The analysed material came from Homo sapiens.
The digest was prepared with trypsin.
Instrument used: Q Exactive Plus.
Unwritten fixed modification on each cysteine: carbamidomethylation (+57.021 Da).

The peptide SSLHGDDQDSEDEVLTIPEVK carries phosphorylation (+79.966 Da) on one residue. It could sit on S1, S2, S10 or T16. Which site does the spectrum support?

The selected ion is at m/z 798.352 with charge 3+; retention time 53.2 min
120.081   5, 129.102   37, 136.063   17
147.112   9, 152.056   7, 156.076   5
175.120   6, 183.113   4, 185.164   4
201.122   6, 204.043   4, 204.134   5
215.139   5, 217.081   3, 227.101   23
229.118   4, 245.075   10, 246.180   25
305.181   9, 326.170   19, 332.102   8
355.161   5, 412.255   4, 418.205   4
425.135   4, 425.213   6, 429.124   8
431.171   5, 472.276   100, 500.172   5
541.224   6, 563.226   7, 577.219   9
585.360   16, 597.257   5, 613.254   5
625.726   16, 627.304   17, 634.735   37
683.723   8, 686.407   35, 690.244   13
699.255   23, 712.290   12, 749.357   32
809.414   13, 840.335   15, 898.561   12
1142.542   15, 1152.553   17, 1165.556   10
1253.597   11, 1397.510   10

Answer: S10 (SSLHGDDQDS(ph)EDEVLTIPEVK). Ion evidence (b12++ at 683.723, y6+ at 686.407 and y8+ at 898.561) fits S10, not T16. b4+ at 425.213, b6+ at 597.257 and b7+ at 712.290 will fit S10 but will not fit S2. Supporting ion data: b4+ at 425.213, b6+ at 597.257 and b7+ at 712.290. Fit: S10, not S1.

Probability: 99%
Explained peaks: 129.10 y1-H2O+, 147.11 y1+, 183.11 int(SL-H2O), 201.12 int(SL), 215.14 int(LT), 217.08 int(ED-CO), 227.10 int(PE), 229.12 int(EV), 245.08 int(ED), 246.18 y2+, 326.17 int(PEV), 425.21 b4+, 472.28 y4+, 577.22 b11-H3PO4++, 585.36 y5+, 597.26 b6+, 634.74 b12-H3PO4++, 683.72 b12++, 686.41 y6+, 699.26 b13-H3PO4++, 712.29 b7+, 898.56 y8+, 1397.51 b13-H3PO4+